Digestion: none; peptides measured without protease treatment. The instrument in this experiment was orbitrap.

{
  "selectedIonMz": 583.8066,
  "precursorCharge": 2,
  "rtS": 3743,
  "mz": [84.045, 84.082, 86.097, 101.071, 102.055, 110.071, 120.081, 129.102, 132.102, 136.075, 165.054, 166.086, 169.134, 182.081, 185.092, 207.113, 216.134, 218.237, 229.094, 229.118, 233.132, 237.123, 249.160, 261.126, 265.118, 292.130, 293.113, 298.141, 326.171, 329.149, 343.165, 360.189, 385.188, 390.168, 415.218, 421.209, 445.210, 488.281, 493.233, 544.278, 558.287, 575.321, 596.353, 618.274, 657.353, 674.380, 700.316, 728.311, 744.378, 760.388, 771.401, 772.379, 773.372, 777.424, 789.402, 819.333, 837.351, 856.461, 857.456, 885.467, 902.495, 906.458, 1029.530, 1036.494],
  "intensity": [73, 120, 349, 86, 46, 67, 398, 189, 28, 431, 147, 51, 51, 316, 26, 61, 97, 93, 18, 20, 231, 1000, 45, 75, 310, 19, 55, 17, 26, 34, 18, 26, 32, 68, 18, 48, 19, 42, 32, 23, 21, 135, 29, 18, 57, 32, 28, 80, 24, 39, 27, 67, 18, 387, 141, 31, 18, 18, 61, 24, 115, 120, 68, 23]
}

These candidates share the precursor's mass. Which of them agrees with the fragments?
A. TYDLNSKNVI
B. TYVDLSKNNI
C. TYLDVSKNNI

Best fit: C

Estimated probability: 99%
Fragment annotation: a2 = 237.123, imm. Y = 136.075, imm. L/I = 86.097, b2 = 265.118, y7 = 789.402, y5 = 575.321, imm. K-NH3 = 84.082, y8 = 902.495, internal SK = 216.134, y7-NH3 = 772.379, y6-NH3 = 657.353, y4 = 488.281, b4 = 493.233, y6 = 674.380, y1 = 132.102, y7-H2O = 771.401, y3 = 360.189, y8-NH3 = 885.467, y5-NH3 = 558.287, y2-NH3 = 229.118, internal NN = 229.094, internal LDVS = 415.218, y3-NH3 = 343.165